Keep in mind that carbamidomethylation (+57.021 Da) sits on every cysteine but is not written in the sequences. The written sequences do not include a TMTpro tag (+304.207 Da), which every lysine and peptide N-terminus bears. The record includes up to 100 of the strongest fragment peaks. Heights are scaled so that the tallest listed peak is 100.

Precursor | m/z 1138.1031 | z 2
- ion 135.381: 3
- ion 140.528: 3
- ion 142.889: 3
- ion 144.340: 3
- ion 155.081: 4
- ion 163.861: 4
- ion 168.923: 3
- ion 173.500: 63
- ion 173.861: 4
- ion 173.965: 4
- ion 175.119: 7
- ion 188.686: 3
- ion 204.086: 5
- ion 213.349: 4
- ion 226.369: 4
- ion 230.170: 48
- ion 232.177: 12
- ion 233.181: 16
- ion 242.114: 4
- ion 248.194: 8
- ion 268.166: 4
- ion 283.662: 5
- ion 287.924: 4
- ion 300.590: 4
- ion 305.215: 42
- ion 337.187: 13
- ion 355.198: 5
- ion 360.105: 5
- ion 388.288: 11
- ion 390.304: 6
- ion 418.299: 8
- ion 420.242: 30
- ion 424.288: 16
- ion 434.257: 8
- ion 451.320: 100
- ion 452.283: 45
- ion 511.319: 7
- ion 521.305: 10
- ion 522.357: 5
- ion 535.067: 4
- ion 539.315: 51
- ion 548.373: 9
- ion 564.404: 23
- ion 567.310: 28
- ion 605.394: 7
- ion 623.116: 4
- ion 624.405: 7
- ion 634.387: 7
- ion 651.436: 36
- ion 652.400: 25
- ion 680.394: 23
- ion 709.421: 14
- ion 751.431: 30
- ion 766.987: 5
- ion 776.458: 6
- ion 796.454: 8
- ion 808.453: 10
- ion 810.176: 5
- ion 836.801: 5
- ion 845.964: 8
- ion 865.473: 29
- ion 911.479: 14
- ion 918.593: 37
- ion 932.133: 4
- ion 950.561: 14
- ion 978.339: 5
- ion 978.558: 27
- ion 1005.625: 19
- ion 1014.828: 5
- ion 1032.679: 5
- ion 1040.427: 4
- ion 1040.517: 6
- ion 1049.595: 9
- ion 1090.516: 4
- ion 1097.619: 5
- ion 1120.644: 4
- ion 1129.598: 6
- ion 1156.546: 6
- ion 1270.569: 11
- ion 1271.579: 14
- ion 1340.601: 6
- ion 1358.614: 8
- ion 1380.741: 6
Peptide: FSIGSDEDDSPGLSIK
ID confidence: 99%
Also possible: none
Species: Rattus norvegicus; Measured neutral mass: 2274.192 Da; Stretches of unproven order: P11-L13
Peaks accounted for: int. PG (155.081), int. SPG (242.114), int. PGL (268.166), cleaved tag (305.215), int. SPGL (355.198), int. DED (360.105), a1 (424.288), y1 (451.320), b1 (452.283), a2 (511.319), b2-H2O (521.305), b2 (539.315), y2 (564.404), a3 (624.405), b3-H2O (634.387), y3 (651.436), b3 (652.400), b4 (709.421), b5 (796.454), b6 (911.479), y6 (918.593), y7 (1005.625), b7 (1040.517), y8 (1120.644), b9 (1270.569), b9 isotope (1271.579)

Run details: Organism(s): Rattus norvegicus. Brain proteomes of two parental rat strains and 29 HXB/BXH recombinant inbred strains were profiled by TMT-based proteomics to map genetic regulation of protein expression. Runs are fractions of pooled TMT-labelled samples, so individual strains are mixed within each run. Conditions of this sample: material: whole brain. The proteins had been digested by trypsin. For these measurements the instrument was Orbitrap Fusion and fragmentation was done by HCD.